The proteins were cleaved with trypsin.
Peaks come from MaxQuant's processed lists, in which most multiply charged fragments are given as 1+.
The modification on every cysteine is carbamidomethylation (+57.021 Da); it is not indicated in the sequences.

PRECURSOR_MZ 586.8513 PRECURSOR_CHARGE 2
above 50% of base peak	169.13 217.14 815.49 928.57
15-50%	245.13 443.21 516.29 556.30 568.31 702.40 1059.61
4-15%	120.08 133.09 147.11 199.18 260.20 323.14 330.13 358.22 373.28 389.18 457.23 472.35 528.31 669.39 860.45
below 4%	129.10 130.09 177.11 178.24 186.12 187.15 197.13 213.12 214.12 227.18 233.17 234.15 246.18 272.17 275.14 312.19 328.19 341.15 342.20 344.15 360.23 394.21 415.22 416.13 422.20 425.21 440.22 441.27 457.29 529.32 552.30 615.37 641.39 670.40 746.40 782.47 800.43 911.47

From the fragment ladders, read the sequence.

Precursor: m/z 586.8513; charge: 2+; neutral mass: 1171.688 Da.

y series | from C-terminus | start H2O + H+ (19.018):
y1 147.11: +128.09 = K
y2 260.20: +113.09 = L/I
y3 373.28: +113.08 = L/I
y4 472.35: +99.07 = V
y6 702.40: +230.05 = tentatively D + D
y7 815.49: +113.09 = L/I
y8 928.57: +113.08 = L/I
y9 1059.61: +131.04 = M
MH+ minus the last y ion: 113.09 = L/I

b ladder as read from the N-terminus, with a proton (1.007) as the base:
b2 245.13: +244.12 = tentatively F + P, or L/I + M, order unknown
b3 358.22: +113.09 = L/I
b(n) 800.43: +442.21 = an unresolved gap
Delta (MH+ - H2O - last b): 354.25 = an unresolved gap

Partial sequence: LMLL<230.05>VLLK. Mass does not tell L from I, so L stands for either.

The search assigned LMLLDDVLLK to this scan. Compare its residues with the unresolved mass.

230.05 Da is DD, whose residues add up to 230.054.
Whole peptide: calculated 1171.689 Da, measured 1171.688.

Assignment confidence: secure, 99%
Identified fragments: y1+ 147.11, y2+ 260.20, y3+ 373.28, y4+ 472.35, y6+ 702.40, y7+ 815.49, y8+ 928.57, y9+ 1059.61, b2+ 245.13, b3+ 358.22, b7+ 800.43, y1-H2O+ 129.10, y1-NH3+ 130.09, a2+ 217.14, internal LL-CO 199.18, internal LL 227.18, internal DVL 328.19, internal DDV 330.13, internal LLD 342.20, internal LDD 344.15, internal DVLL 441.27, internal LDDV 443.21, internal LLDD 457.23